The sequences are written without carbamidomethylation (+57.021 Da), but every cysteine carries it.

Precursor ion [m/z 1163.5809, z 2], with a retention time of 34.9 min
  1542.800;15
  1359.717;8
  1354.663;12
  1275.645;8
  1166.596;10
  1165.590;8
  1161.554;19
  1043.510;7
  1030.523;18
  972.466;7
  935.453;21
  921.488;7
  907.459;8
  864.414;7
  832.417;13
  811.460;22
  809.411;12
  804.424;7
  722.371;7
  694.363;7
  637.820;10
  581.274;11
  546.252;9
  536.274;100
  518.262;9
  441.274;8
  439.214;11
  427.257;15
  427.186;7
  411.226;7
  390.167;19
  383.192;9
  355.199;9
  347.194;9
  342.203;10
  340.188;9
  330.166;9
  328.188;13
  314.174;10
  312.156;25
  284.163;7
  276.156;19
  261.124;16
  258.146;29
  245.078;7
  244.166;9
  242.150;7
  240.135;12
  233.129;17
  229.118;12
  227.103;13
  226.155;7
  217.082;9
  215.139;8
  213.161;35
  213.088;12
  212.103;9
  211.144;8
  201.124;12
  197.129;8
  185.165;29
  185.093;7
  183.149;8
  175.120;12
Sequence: LVVDLTDTDPDVAYSSVPYEK
Conf.: 90%
Alternative assignments: none found
Chemical formula: C104H160N22O38; Monoisotopic mass: 2325.1264 Da; Precursor error: +9.0 ppm; Bond coverage: 9 of 20; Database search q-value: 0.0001; Source protein: Leukotriene A-4 hydrolase (LTA4H, P19602); Residues: 366-386; Measured neutral mass: 2325.147 Da; Residues whose order the peaks leave open: L1-V2, V3-D4, L5-V12, S16-V17, E20-K21
Marked peaks: y4+ 536.274; b2+ 213.161; a2+ 185.165; y2-H2O+ 258.146; PDV internal 312.156; y2+ 276.156; PYE internal 390.167; b4+ 427.257; VDL internal 328.188; b13+ 1354.663; y7+ 809.411; y3+ 439.214; VVD internal 314.174; PDVA internal 383.192; DLT internal 330.166; y4-H2O+ 518.262; y6+ 722.371; SVP internal 284.163; y8+ 972.466; y9+ 1043.510; DPDV internal 427.186

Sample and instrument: The study's record names Rattus norvegicus and Cavia porcellus. Conditions of this sample: run type: fraction series; material: cochlea (whole tissue); health: healthy; extract: SDS-PAGE in-gel trypsin digest; fraction: gel slice 4. Protease: trypsin. Spectra were acquired by HCD fragmentation; the instrument was Q Exactive.